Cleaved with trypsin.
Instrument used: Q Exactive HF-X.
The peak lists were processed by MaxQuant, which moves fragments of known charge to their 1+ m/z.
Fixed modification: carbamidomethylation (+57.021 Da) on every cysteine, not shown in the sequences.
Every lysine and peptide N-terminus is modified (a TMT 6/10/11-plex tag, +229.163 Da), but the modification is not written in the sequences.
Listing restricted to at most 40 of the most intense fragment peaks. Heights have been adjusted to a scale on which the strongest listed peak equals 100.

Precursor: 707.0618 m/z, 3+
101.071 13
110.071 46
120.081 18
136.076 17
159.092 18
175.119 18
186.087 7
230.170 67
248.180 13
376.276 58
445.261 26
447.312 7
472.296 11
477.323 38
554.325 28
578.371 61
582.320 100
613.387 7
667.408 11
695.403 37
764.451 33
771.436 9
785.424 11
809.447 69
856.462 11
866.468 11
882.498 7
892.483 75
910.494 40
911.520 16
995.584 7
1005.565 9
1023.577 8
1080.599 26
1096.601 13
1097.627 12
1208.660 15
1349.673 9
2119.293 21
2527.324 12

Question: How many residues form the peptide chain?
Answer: Length: 14 residues.

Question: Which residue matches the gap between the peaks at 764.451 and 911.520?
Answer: gap=147.069; residue=phenylalanine (F); residue mass=147.068

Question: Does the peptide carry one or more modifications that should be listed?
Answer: No.

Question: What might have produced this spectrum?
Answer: SQHINTLGQFWTTK (very high)

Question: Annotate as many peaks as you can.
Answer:
y1 +K: 376.276
y2 +T: 477.323
y3 +T: 578.371
y4 +W: 764.451
y5 +F: 911.520
y7 +GQ: 1096.601
b2 +SQ: 445.261
b3 +H: 582.320
b4 +I: 695.403
b5 +N: 809.447
b6 +T: 910.494
b7 +L: 1023.577
b8 +G: 1080.599
b9 +Q: 1208.660
b6-18: 892.483
b7-18: 1005.565
a3: 554.325
a4: 667.408
a6: 882.498
a7: 995.584
int. GQ: 186.087
imm. Q: 101.071
imm. H: 110.071
imm. F: 120.081
imm. W: 159.092
cleaved tag: 230.170

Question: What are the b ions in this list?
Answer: b2, b3, b4, b5, b6, b7, b8 and b9.

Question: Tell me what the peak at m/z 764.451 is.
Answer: The peak at m/z 764.451 is y4: the last 4 residues (WTTK), charge 1+.

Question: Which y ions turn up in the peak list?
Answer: y1, y2, y3, y4, y5 and y7.